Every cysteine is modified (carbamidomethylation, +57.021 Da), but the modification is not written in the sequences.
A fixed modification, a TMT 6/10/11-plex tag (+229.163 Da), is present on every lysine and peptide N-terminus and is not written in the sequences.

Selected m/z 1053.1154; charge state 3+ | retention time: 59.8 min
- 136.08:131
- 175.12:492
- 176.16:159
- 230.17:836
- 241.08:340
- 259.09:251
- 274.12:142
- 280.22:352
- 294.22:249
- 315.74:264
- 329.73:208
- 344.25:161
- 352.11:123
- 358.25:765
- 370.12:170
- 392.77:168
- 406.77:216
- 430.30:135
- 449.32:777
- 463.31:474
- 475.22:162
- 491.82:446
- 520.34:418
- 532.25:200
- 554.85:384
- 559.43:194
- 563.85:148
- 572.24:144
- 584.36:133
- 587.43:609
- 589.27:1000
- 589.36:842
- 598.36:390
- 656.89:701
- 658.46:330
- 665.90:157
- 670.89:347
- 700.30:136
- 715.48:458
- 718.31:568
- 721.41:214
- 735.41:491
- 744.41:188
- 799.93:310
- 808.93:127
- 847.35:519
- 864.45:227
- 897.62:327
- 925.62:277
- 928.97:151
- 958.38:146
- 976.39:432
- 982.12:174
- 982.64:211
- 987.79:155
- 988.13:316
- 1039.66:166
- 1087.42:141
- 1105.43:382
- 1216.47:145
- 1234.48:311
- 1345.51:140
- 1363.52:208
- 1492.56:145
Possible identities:
#1 KAGPLGGSS[Phospho]Y[Phospho]EEEEEEEEGGGGGER: tentative, 55%
#2 KAGPLGGS[Phospho]SY[Phospho]EEEEEEEEGGGGGER: speculative, 35%
#3 KAGPLGGS[Phospho]S[Phospho]YEEEEEEEEGGGGGER: speculative, 5%
Precursor neutral mass: 3156.324 Da
Peak identities under the best match: 589.27 = y7, 230.17 = cleaved tag, 358.25 = b3^2+, 587.43 = b1, 718.31 = y8, 847.35 = y9, 175.12 = y1, 463.31 = b5^2+, 715.48 = b3, 491.82 = b6^2+, 976.39 = y10, 520.34 = b7^2+, 598.36 = b9-H3PO4^2+, 554.85 = b8-H2O^2+, 1105.43 = y11, 241.08 = internal EE-H2O, 658.46 = b2, 897.62 = a5, 1234.48 = y12, 925.62 = b5, 259.09 = internal EE, 294.22 = b1^2+, 406.77 = b4^2+, 982.64 = b6, 1363.52 = y13, 329.73 = b2^2+, 532.25 = y6, 559.43 = a1, 1039.66 = b7, 475.22 = y5, 563.85 = b8^2+, 958.38 = y10-H2O, 1216.47 = y12-H2O, 1492.56 = y14, 572.24 = y7-NH3, 1087.42 = y11-H2O, 1345.51 = y13-H2O, 700.30 = y8-H2O, 136.08 = immonium Y

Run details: The sample was taken from Homo sapiens. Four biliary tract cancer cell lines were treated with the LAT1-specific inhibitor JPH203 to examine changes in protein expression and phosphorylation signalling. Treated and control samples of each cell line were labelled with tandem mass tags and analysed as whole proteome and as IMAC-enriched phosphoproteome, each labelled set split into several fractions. Conditions of this sample: strain: KKU-213; material: biliary tract cancer cells; extract: IMAC phosphopeptide enrichment. Proteins were proteolysed with trypsin. The spectra were recorded on Q Exactive.